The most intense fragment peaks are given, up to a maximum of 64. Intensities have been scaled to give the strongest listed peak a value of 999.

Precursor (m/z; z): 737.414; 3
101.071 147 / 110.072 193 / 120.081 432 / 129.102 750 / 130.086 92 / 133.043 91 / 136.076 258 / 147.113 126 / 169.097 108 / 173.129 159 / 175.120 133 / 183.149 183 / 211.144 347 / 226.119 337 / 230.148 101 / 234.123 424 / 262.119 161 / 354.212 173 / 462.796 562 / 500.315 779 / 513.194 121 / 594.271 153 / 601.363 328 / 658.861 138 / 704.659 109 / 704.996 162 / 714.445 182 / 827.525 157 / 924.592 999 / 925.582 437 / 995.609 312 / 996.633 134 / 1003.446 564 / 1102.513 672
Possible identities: {"NFTKPQDGDVIAPLITPQKK": 0.99}
Elemental formula: C100H164N26O30
Explained intensity: 80%
Bond coverage: 10 of 19
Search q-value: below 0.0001
Source protein: Deoxynucleoside triphosphate triphosphohydrolase SAMHD1 (SAMHD1, Q9Y3Z3)
Taxon: Homo sapiens
Precursor neutral mass: 2209.220 Da
Order taken from the database: N1-F2, T3-D9, P17-K19
Annotated peaks:
147.113,y1 +K
500.315,y4 +PQK
601.363,y5 +T
714.445,y6 +I
827.525,y7 +L
924.592,y8 +P
462.796,y8++
995.609,y9 +A
262.119,b2 +NF
1003.446,b9
1102.513,b10 +V
129.102,y1-H2O
130.086,y1-NH3
234.123,a2
169.097,int. AP
183.149,int. PL-CO
211.144,int. PL
226.119,int. PQ
230.148,int. TK
354.212,int. KPQ
513.194,int. PQDGD
101.071,Q immonium
120.081,F immonium

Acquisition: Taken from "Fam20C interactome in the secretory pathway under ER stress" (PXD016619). The sample is from Homo sapiens. Anti-FLAG immunoprecipitation from HepG2 lysates, SDS-PAGE, in-gel trypsin digestion; nano-LC on C18 column, Q Exactive, data-dependent top-20 HCD, positive mode. Experimental condition: strain: HepG2; material: cells; genotype: FLAG-tagged Fam20C overexpression; extract: anti-FLAG immunoprecipitation, in-gel digest. For digestion, trypsin was used. The instrument was Q Exactive, and the fragmentation method was HCD.